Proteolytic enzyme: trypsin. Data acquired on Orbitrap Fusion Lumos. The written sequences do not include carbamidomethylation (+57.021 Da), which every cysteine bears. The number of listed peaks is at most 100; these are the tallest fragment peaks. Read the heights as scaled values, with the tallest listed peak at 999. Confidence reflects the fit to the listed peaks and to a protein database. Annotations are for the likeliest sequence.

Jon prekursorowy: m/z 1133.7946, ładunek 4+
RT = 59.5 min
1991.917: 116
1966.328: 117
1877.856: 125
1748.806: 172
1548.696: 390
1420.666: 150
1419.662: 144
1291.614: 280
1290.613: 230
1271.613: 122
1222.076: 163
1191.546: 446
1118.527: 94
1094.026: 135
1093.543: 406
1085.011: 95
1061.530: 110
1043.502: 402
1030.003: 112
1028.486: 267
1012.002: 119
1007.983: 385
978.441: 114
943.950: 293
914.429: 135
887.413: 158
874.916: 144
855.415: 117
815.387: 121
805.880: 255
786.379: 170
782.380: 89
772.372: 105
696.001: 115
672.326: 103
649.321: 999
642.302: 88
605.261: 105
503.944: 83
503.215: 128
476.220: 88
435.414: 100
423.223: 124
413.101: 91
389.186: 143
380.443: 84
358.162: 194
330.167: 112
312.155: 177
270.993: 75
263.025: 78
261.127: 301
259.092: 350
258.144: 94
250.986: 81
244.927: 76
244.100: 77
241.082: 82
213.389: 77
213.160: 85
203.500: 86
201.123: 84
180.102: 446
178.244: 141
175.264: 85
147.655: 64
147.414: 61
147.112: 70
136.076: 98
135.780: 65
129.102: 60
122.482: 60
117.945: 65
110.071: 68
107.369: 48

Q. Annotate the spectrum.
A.
* 147.112 = y1+ +K
* 423.223 = y3+ +FE
* 649.321 = y5+ +PE
* 786.379 = y6+ +H
* 914.429 = y7+ +Q
* 1028.486 = y8+ +N
* 1191.546 = y9+ +Y
* 1290.613 = y10+ +V
* 1419.662 = y11+ +E
* 1548.696 = y12+ +E
* 1748.806 = y14+ +SI
* 874.916 = y14++
* 1877.856 = y15+ +E
* 261.127 = b2+ +IM(+15.99)
* 389.186 = b3+ +Q
* 476.220 = b4+ +S
* 805.880 = b14++
* 887.413 = b15++ +Y
* 943.950 = b16++ +L
* 1007.983 = b17++ +Q
* 672.326 = b17+++
* 1043.502 = b18++ +A
* 696.001 = b18+++
* 1222.076 = b21++ +VEE
* 1271.613 = b22++ +V
* 129.102 = y1-H2O+
* 258.144 = y2-H2O+
* 1093.543 = b9-H2O+
* 201.123 = int(SL)
* 213.160 = int(VL)
* 241.082 = int(EE-H2O)
* 259.092 = int(EE)
* 312.155 = int(SLE-H2O)
* 330.167 = int(SLE)
* 358.162 = int(VEE)
* 503.215 = int(PEFE)
* 110.071 = immonium H
* 136.076 = immonium Y
* 1291.614 = y10+ 13C
* 1420.666 = y11+ 13C

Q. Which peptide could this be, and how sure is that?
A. IM(+15.99)QSLEQKHPGESEYLQAVEEVLESIEEVYNQHPEFEK (confidence 0.99)